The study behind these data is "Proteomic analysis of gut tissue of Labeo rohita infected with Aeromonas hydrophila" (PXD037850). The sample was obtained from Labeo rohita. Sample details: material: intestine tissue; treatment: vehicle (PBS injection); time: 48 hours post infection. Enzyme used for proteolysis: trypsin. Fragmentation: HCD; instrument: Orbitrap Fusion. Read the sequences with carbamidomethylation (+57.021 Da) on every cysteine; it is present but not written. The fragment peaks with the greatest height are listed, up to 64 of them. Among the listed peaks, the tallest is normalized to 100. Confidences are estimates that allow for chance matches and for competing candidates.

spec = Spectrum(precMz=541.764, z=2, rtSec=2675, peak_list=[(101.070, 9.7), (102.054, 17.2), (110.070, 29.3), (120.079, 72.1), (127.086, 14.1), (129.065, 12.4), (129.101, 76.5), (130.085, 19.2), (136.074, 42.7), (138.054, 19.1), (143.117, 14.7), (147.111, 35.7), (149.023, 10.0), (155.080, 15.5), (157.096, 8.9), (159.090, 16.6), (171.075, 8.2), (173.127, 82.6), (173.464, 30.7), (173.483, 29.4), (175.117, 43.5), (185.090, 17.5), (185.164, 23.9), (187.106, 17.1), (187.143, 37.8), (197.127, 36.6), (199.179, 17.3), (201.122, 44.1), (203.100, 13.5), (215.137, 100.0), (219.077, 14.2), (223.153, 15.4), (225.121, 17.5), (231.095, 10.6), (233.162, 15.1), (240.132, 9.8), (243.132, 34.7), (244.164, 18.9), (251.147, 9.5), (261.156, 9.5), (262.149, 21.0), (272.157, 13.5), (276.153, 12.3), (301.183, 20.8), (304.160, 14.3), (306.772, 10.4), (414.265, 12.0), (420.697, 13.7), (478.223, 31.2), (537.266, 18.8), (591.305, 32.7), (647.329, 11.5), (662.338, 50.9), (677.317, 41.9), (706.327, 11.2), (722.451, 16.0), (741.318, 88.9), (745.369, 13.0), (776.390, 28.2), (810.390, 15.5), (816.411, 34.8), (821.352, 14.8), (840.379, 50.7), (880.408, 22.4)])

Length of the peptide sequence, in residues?
The peptide is 9 residues long.

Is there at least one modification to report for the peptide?
Yes, it carries oxidation on M5.

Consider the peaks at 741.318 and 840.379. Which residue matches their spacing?
Gap of 99.061 observed, consistent with residue mass 99.068 for valine (V).

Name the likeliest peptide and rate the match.
ELVGM[Oxidation]NFEK, high

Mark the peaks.
102.054 (a1), 120.079 (immonium F), 129.101 (y1-18), 130.085 (y1-17), 147.111 (y1), 215.137 (a2), 225.121 (b2-18), 243.132 (b2), 276.153 (y2), 420.697 (y7^2+), 537.266 (y4), 677.317 (y6-64), 741.318 (y6), 776.390 (y7-64), 840.379 (y7)
Probably co-isolated: SLAM[Oxidation]ALSESR, 2+, precursor 540.77. Ions: 175.117 (y1), 201.122 (b2), 262.149 (y2), 272.157 (b3), 478.223 (y4), 591.305 (y5), 662.338 (y6), 880.408 (y8)